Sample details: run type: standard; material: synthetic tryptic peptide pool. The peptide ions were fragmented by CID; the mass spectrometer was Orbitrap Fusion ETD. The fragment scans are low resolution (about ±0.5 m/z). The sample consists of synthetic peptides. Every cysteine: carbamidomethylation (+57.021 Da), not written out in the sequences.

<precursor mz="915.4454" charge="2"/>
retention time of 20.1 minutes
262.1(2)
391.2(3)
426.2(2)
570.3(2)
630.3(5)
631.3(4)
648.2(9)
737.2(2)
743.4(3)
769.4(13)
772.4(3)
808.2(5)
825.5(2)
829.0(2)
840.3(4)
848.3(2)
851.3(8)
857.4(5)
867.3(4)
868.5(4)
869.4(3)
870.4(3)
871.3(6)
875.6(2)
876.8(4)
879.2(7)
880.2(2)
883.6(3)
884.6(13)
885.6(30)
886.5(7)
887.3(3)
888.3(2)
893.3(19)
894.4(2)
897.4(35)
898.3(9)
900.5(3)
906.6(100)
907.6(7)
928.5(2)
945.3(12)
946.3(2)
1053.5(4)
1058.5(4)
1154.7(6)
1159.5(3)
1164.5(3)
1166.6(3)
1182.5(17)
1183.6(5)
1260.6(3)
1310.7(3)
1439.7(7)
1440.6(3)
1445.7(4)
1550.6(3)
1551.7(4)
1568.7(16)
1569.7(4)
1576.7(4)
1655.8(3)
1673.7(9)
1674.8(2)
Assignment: RPMGQTTLPAEQEESR
Confidence: confident, 99%
Modified residues: none | Error: +1.4 ppm | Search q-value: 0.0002 | Observed mass: 1828.876 Da | Order not shown by the fragments: G4-Q5, S15-R16
Explained peaks:
* 262.1 = y2
* 391.2 = y3
* 648.2 = y5
* 848.3 = y7
* 945.3 = y8
* 1058.5 = y9
* 1159.5 = y10
* 1260.6 = y11
* 1445.7 = y13
* 1576.7 = y14
* 1673.7 = y15
* 570.3 = b5
* 772.4 = b7
* 885.6 = b8
* 1053.5 = b10
* 1182.5 = b11
* 1310.7 = b12
* 1439.7 = b13
* 1568.7 = b14
* 630.3 = y5-H2O
* 867.3 = b8-H2O
* 868.5 = b8-NH3
* 1164.5 = b11-H2O
* 1550.6 = b14-H2O
* 1551.7 = b14-NH3
* 857.4 = a8
* 906.6 = p-H2O++
* 886.5 = b8 13C
* 946.3 = y8 13C
* 1183.6 = b11 13C
* 1440.6 = b13 13C
* 1569.7 = b14 13C
* 1674.8 = y15 13C